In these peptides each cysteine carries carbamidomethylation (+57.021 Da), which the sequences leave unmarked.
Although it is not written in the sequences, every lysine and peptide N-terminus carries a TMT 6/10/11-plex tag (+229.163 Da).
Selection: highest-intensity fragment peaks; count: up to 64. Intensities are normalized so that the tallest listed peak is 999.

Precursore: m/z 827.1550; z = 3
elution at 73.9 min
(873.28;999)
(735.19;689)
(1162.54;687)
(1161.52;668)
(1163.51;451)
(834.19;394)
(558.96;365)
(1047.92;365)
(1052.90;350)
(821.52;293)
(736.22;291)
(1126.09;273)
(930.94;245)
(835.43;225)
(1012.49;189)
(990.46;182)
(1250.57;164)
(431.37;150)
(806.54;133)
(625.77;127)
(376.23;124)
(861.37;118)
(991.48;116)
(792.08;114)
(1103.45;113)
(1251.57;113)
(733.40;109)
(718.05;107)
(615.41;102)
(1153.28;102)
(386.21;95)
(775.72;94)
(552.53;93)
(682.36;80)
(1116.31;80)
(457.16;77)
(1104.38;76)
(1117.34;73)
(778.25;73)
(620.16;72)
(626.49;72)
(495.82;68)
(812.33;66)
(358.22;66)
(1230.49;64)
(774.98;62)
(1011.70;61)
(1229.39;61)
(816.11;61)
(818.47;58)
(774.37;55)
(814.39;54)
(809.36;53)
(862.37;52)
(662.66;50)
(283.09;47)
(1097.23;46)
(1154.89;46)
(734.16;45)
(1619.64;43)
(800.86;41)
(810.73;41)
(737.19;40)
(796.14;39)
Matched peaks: 376.23: y(1)+; 733.40: y(2)+; 861.37: y(3)+; 431.37: y(3)++; 990.46: y(4)+; 495.82: y(4)++; 1103.45: y(5)+; 552.53: y(5)++; 1250.57: y(6)+; 625.77: y(6)++; 682.36: y(7)++; 718.05: y(8)++; 774.98: y(9)++; 873.28: y(11)++; 930.94: y(12)++; 1012.49: y(13)++; 1047.92: y(14)++; 1097.23: y(15)++; 386.21: b(2)+; 457.16: b(3)+; 620.16: b(4)+; 735.19: b(5)+; 834.19: b(6)+; 1116.31: b(9)+; 558.96: b(9)++; 1229.39: b(10)+; 615.41: b(10)++; 1052.90: b(15)++; 814.39: y(10)-H2O++; 800.86: b(13)-H2O++; 736.22: b(5)+ isotope; 862.37: y(3)+ isotope; 991.48: y(4)+ isotope; 1104.38: y(5)+ isotope; 1251.57: y(6)+ isotope
Peptide matches:
1) GVAYDVPNAIFLEQKK: near certain, 99%
Modified residues: only the fixed ones | Chemical formula: C107[13C]12H190N23[15N]3O30 | Calculated mass: 2478.4455 Da | Mass error: -0.9 ppm | Explained intensity: 61% | Bond coverage: 15 of 15 | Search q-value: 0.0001 | Protein match: Lanosterol 14-alpha demethylase (Cyp51a1, Q8K0C4) | Taxon: Mus musculus | Order not fixed by the main ion series: none

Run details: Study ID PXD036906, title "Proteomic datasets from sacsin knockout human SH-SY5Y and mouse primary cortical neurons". The analysed material came from Mus musculus. Proteins were digested with trypsin. Peptide fragmentation: CID. Low-resolution MS/MS; allow 0.5 m/z on fragment masses.